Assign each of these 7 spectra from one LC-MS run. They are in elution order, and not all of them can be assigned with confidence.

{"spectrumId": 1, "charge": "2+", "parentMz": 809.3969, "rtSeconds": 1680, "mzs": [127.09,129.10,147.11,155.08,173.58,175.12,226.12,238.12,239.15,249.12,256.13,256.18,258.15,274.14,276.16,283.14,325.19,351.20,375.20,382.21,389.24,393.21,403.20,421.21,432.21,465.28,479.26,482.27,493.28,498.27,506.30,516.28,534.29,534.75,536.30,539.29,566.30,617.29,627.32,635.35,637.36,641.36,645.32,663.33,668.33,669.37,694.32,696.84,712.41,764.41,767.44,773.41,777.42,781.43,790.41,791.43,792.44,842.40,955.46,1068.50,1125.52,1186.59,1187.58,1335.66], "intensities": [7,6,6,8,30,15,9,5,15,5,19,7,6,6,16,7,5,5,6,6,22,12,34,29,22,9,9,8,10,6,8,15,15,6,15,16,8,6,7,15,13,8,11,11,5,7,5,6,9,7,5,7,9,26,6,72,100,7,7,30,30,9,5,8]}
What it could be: {"GPAGPIGP(+15.99)P(+15.99)GPAGQP(+15.99)GDK": "leaning, 75%"}
Fragment annotation:
y12+: 1125.52
y11+: 1068.50
y4+: 432.21
b6+: 493.28
b14+: 1186.59
b3+: 226.12
a6+: 465.28
y14+: 1335.66
b2+: 155.08
b4+: 283.14
a2+: 127.09
y10+: 955.46
y9+: 842.40
y1-H2O+: 129.10
y11++: 534.75
y1+: 147.11
y6+: 617.29
y15++: 696.84
y14++: 668.33
int GPIG: 325.19

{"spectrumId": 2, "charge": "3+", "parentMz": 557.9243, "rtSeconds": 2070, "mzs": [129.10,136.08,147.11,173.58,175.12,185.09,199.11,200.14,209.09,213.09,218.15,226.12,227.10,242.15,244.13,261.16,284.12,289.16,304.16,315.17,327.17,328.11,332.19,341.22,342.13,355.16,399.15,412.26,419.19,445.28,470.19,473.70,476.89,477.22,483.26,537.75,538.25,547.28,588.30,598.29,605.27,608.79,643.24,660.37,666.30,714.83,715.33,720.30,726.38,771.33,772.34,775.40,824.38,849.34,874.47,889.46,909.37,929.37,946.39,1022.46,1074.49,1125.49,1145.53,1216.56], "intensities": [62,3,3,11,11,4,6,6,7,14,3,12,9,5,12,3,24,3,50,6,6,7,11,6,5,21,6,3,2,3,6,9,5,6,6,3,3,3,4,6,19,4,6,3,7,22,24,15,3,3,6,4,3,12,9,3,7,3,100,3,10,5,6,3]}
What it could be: {"KDPDAAKPEDWDER": "confident, 99%"}
Fragment annotation:
y7+: 946.39
y2+: 304.16
int PDA: 284.12
y12++ 13C: 715.33
y12++: 714.83
int PDAA: 355.16
y4+: 605.27
y5+: 720.30
int DP: 213.09
b2-H2O+: 226.12
b2+: 244.13
y6+: 849.34
y1+: 175.12
y8+: 1074.49
y7++: 473.70
b2-NH3+: 227.10
int DPD: 328.11
y11++: 666.30
int DPDA: 399.15
y12+++ 13C: 477.22
b6+: 598.29
int PEDWD: 643.24
y9+: 1145.53
int PDAAK: 483.26
y13++: 772.34
int AK: 200.14
int PED: 342.13
y12+++: 476.89
y10++: 608.79
int DP-CO: 185.09
y10+: 1216.56
y8++ 13C: 538.25
b7+: 726.38
y8++: 537.75
y7-NH3+: 929.37
y3+: 419.19

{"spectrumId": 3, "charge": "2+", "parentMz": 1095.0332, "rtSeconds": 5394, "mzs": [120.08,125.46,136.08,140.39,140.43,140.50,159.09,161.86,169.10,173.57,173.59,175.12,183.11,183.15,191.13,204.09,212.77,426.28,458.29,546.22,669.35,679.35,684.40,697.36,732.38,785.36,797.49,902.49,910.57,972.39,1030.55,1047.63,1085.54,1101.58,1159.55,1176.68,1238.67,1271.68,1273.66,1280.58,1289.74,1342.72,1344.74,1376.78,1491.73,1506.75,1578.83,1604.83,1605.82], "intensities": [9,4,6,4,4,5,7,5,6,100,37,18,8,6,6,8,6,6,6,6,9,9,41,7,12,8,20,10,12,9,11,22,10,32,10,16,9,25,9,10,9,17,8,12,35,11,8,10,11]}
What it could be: {"GDSGGPLLC(+45.99)AGIAQGIASYVHR at M+1": "fairly confident, 90%"}
Fragment annotation:
y14+: 1491.73
y10+: 1101.58
y12+: 1271.68
y1+: 175.12
y13+: 1342.72
y6+: 732.38
y9+: 1030.55
y8+: 902.49
y15+: 1604.83
precursor-H2O++: 1085.54
b8-H2O+: 679.35
b8+: 697.36
immonium Y: 136.08

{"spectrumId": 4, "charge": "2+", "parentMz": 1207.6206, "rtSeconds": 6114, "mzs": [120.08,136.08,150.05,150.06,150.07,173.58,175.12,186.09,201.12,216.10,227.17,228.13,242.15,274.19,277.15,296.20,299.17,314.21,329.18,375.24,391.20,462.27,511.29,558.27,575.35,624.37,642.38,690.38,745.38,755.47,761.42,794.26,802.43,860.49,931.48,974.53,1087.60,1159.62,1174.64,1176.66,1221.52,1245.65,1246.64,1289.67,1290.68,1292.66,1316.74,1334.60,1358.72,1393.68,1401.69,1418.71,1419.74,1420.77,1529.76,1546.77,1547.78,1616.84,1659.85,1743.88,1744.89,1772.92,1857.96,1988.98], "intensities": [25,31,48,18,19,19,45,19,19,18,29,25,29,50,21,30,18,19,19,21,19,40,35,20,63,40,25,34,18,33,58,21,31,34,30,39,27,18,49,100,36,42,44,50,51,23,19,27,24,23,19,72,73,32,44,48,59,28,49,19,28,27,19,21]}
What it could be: {"GQLQMIQEQISNLEAQITDVR": "fairly confident, 90%"}
Fragment annotation:
y2+: 274.19
y1+: 175.12
y11+: 1245.65
y7+: 802.43
y8+: 931.48
y15+ 13C: 1744.89
y12+: 1358.72
b5+: 558.27
y15+: 1743.88
b2+: 186.09
b3+: 299.17

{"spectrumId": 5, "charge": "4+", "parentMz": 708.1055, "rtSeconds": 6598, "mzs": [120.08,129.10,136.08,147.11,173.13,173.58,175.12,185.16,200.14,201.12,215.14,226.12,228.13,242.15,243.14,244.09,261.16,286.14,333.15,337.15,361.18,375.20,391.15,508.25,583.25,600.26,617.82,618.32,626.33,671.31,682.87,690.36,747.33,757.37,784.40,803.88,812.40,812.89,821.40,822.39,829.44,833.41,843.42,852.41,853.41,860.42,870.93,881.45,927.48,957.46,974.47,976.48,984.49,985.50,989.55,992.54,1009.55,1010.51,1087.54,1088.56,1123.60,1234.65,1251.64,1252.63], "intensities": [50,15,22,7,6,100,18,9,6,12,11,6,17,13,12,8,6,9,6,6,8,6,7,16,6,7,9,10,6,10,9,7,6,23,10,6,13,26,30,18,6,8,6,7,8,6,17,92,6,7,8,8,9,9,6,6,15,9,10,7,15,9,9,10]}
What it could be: {"GDLENAFLNLVQC(+45.99)IQNKPLYFADR at M+2": "confident, 99%"}
Fragment annotation:
y7+: 881.45
immonium F: 120.08
y13++: 821.40
y13-NH3++: 812.89
y12++: 757.37
immonium Y: 136.08
y1+: 175.12
int LN: 228.13
y14++: 870.93
y4+: 508.25
y9+: 1123.60
y8+: 1009.55
y13-H2O++: 812.40
int IQ: 242.15
int LE: 243.14
int LE-CO: 215.14
y5+: 671.31
b10+: 1087.54
y6+: 784.40
y10-NH3++ 13C: 618.32
y10+: 1251.64
y10-NH3++: 617.82
b3+: 286.14
y16++: 984.49
y11++: 682.87
b9+: 974.47
y3+: 361.18
int EN: 244.09
b6+: 600.26
int QC(+45.99)I: 391.15
int FL: 261.16
b7+: 747.33
y10++: 626.33
int NAF: 333.15
b8+: 860.42
int LN-CO: 200.14
y8-NH3+: 992.54
y9+++: 375.20
y15++: 927.48

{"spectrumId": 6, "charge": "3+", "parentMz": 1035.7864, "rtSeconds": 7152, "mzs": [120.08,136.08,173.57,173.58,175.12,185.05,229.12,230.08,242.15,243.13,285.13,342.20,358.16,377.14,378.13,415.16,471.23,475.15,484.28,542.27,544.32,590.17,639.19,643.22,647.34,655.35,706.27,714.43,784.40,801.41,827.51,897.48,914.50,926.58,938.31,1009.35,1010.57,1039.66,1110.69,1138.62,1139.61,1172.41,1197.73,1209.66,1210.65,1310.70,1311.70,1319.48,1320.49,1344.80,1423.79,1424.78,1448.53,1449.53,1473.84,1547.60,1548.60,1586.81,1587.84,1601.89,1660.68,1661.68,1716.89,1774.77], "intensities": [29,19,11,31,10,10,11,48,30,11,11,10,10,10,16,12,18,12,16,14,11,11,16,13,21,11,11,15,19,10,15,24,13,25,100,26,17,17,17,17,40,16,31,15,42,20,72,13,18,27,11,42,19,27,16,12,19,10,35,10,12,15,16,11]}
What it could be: {"DNFDDVVNNADIILVEFYAP(+15.99)WC(+45.99)GHC(+45.99)K": "doubtful, 35%"}
Fragment annotation:
y7+: 938.31
b2+: 230.08
immonium F: 120.08
y11+ 13C: 1449.53
y8+: 1009.35
y11+: 1448.53
y12+ 13C: 1548.60
immonium Y: 136.08
y10+ 13C: 1320.49
y5+: 639.19
int FDD: 378.13
y9+: 1172.41
y13+ 13C: 1661.68
y10+: 1319.48
y13+: 1660.68
y12+: 1547.60
b4-NH3+: 475.15
y3-H2O+: 415.16
b5-NH3+: 590.17
b6+: 706.27
b3+: 377.14
int DII: 342.20

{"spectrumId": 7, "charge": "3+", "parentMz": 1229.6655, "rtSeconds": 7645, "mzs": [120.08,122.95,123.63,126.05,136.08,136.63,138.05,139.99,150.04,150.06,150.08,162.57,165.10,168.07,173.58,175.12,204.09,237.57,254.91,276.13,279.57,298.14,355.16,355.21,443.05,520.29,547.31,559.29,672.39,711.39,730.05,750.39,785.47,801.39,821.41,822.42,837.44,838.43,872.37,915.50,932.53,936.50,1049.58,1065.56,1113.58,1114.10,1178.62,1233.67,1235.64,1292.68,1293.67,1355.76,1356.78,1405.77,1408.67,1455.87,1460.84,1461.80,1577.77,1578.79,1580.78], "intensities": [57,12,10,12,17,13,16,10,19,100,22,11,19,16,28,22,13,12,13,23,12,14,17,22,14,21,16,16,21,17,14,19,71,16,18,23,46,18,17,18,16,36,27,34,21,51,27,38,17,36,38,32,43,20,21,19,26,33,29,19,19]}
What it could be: {"ITVNTFPPQVHLLPPPSEELALNELVSLTC(+45.99)LVR at M+1": "fairly confident, 85%", "ITVN(+0.98)TFPPQVHLLPPPSEELALNELVSLTC(+45.99)LVR": "doubtful, 5%"}
Fragment annotation for the first candidate:
immonium F: 120.08
y7+: 837.44
y11+: 1292.68
y8+: 936.50
y10+: 1178.62
y9+: 1049.58
b13+: 1460.84
y1+: 175.12
y20++: 1113.58
int PPQVHL: 672.39
y12+: 1405.77
y6+: 750.39

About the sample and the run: The sample was sourced from Mus musculus. The study compares the lacrimal gland proteome of a mouse model of Sjögren's disease and aqueous-deficient dry eye with wild-type control mice. Lacrimal glands from 38-week-old male NOD-derived NOR/LtJ mice and age- and sex-matched BALB/c controls were analysed by label-free quantitative proteomics. Lacrimal glands lysed in 8 M urea buffer, sonicated; 200 µg protein digested with trypsin/Lys-C on S-Trap; nanoLC (C18, 120 min gradient) on Orbitrap Fusion, DDA top-20 HCD, label-free quantitation. Sample details: material: lacrimal gland; strain: NOR/LtJ (NOD-derived); health: Sjögren's disease model (dry eye); time: 38 weeks of age; extract: urea lysate, S-Trap tryptic digest. Cleaved with trypsin. Run on Orbitrap Fusion ETD, fragmented with HCD.